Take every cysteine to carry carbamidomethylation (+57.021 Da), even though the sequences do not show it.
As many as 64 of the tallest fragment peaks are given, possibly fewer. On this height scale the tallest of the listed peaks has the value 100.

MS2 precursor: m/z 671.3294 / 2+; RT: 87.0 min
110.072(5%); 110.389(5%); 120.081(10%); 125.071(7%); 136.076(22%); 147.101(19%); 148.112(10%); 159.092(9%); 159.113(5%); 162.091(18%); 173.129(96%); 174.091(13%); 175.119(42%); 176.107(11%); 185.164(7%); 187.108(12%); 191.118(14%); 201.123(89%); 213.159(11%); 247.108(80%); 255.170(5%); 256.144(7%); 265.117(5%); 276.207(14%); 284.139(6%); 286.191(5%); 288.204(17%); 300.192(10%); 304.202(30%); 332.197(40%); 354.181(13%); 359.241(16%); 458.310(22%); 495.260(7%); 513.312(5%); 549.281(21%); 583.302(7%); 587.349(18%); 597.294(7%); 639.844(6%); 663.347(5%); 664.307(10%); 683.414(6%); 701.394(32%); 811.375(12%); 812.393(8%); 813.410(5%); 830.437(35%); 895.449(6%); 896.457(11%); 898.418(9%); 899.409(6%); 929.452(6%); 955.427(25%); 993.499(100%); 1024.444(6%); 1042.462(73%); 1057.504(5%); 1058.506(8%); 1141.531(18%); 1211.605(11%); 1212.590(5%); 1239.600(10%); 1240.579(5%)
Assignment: SLVSGSFDCTLR
Confidence: 99%
Modified residues: only the fixed ones
Formula: C56H92N16O20S
Calculated monoisotopic mass: 1340.6395 Da
Precursor mass error: +3.6 ppm
Share of listed intensity explained: 37%
Bonds covered: 8 of 11
Protein match: Uncharacterized protein (CHLRE_08g364000v5, A0A2K3DGQ3)
Position in protein: 1961-1972
Species: Chlamydomonas reinhardtii
Labelled peaks: 173.129 = a2, 201.123 = b2, 1042.462 = y9, 175.119 = y1, 955.427 = y8, 549.281 = y4, 1141.531 = y10, 288.204 = y2, 811.375 = y6, 120.081 = imm(F), 664.307 = y5, 300.192 = b3, 1024.444 = y9-H2O

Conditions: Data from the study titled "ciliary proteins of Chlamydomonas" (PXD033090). The sample comes from Chlamydomonas reinhardtii. Experimental condition: strain: 21gr (CC-1690, mt+); genotype: wild type; material: cilia. Proteolytic enzyme: trypsin. MS instrument: Q Exactive HF | fragmentation: HCD.